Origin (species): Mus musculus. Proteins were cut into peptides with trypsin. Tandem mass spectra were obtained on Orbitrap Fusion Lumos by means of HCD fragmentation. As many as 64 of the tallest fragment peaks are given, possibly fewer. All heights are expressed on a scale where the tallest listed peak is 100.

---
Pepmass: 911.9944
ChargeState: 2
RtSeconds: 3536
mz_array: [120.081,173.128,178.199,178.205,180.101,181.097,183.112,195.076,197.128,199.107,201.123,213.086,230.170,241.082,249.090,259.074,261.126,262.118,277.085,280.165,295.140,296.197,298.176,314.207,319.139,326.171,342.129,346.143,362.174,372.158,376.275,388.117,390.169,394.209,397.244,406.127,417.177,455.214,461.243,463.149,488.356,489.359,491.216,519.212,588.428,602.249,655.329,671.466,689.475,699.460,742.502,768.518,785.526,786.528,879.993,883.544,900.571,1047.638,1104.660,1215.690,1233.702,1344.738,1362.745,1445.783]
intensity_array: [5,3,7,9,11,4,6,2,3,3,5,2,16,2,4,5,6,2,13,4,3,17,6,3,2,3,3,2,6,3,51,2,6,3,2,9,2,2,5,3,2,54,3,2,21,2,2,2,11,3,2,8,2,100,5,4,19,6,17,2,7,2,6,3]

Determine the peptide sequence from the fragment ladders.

A neutral mass of 1821.974 Da follows from the precursor at m/z 911.9944 with charge 2+.

Take water plus a proton (19.018) as the start and read the y series from the C-terminus:
y1 376.275: +357.257 = K(+229.16)
y2 489.359: +113.084 = L/I
y3 588.428: +99.069 = V
y4 689.475: +101.047 = T
y5 786.528: +97.053 = P
y6 900.571: +114.043 = N
y7 1047.638: +147.067 = F
y8 1104.660: +57.022 = G
y9 1233.702: +129.042 = E
y10 1362.745: +129.043 = E
From the final y ion to the whole peptide (MH+): 460.24 = a gap, not read here

Start at 1.007 (a proton) and follow the b series from the N-terminus:
b2 201.123: +200.116 = a gap that could be L/I + S, or T + V
b3 314.207: +113.084 = L/I
b4 461.243: +147.036 = M(+15.99)

The steps fix (200.116 Da)LM(ox)EEGFNPTVLK(tmt), where a mass stands for residues that they leave open. Any L could be I.

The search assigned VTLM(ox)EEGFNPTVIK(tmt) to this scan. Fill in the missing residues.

The gap of 200.116 is VT, calculated 200.116.
Calculated mass 1821.975 Da; observed 1821.974 Da.

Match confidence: 99%
Fragment matches:
376.275  y1
489.359  y2
588.428  y3
689.475  y4
786.528  y5
900.571  y6
1047.638  y7
1104.660  y8
1233.702  y9
1362.745  y10
201.123  b2
314.207  b3
461.243  b4
671.466  y4-H2O
768.518  y5-H2O
883.544  y6-NH3
1215.690  y9-H2O
1344.738  y10-H2O
1445.783  y11-CH4SO
183.112  b2-H2O
296.197  b3-H2O
397.244  b4-CH4SO
655.329  b6-CH4SO
173.128  a2
879.993  p-CH4SO^2
181.097  internal-PT-H2O
199.107  internal-PT
249.090  internal-M(ox)E-CO
259.074  internal-M(ox)E-H2O
261.126  internal-LM(ox)
262.118  internal-FN
277.085  internal-M(ox)E
280.165  internal-PTV-H2O
298.176  internal-PTV
319.139  internal-GFN
362.174  internal-TLM(ox)
372.158  internal-LM(ox)E-H2O
388.117  internal-M(ox)EE-H2O
390.169  internal-LM(ox)E
406.127  internal-M(ox)EE
463.149  internal-M(ox)EEG
491.216  internal-TLM(ox)E
519.212  internal-LM(ox)EE
120.081  F immonium
230.170  intact tag